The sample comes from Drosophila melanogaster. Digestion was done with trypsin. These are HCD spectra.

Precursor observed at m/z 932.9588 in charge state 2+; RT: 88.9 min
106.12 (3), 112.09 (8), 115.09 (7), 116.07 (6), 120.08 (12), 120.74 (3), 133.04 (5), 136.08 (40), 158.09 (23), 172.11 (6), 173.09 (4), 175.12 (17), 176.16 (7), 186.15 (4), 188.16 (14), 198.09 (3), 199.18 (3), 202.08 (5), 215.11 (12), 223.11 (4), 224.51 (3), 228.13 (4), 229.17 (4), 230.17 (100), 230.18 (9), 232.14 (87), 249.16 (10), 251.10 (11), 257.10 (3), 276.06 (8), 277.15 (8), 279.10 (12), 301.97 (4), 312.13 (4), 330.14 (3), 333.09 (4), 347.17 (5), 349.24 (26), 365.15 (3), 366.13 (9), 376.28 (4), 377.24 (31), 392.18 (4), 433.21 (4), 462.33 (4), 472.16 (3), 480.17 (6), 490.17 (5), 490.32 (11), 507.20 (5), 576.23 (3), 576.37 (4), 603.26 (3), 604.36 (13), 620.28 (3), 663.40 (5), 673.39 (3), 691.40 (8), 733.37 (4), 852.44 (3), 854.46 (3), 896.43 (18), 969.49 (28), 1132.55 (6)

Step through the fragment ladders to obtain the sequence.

The precursor ion (m/z 932.9588, charge 2+) has a neutral mass of 1863.903 Da.

y ladder from the C-terminus, baseline water + proton = 19.018:
y1 175.12: +156.10 = R
y2 232.14: +57.02 = G
y3 347.17: +115.03 = D
y4 507.20: +160.03 = C(+57.02)
y5 620.28: +113.08 = L/I
y6 733.37: +113.09 = L/I
y7 896.43: +163.06 = Y
Delta (MH+ - last y): 968.48 = an unassigned stretch

Stepping through the b ions from the N-terminus, beginning from a proton (1.007):
b1 377.24: +376.23 = F with the terminal +229.16
b2 490.32: +113.08 = L/I
b3 604.36: +114.04 = N
b4 691.40: +87.04 = S
b5 854.46: +163.06 = Y
b6 969.49: +115.03 = D
b7 1132.55: +163.06 = Y

The assignment is (+229.16)-FLNSYDYLLC(+57.02)DGR, and calculation gives its mass as 1863.903 Da. The steps do not tell L from I, so the letters chosen there are not shown by the ladders.

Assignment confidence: 0.99
Labelled peaks:
imm(R-NH3): 112.09
imm(F): 120.08
imm(C(cam)): 133.04
imm(Y): 136.08
y1-NH3: 158.09
y1: 175.12
NS internal: 202.08
y2-NH3: 215.11
SY-CO internal: 223.11
LN internal: 228.13
intact tag: 230.17
y2: 232.14
YL-CO internal: 249.16
SY internal: 251.10
C(+57.02)D internal: 276.06
YL internal: 277.15
YD internal: 279.10
y3-NH3: 330.14
C(+57.02)DG internal: 333.09
y3: 347.17
a1: 349.24
NSY internal: 365.15
SYD internal: 366.13
b1: 377.24
DYL internal: 392.18
a2: 462.33
NSYD internal: 480.17
y4-NH3: 490.17
b2: 490.32
y4: 507.20
a3: 576.37
y5-NH3: 603.26
b3: 604.36
y5: 620.28
a4: 663.40
b4-H2O: 673.39
b4: 691.40
y6: 733.37
b5: 854.46
y7: 896.43
b6: 969.49
b7: 1132.55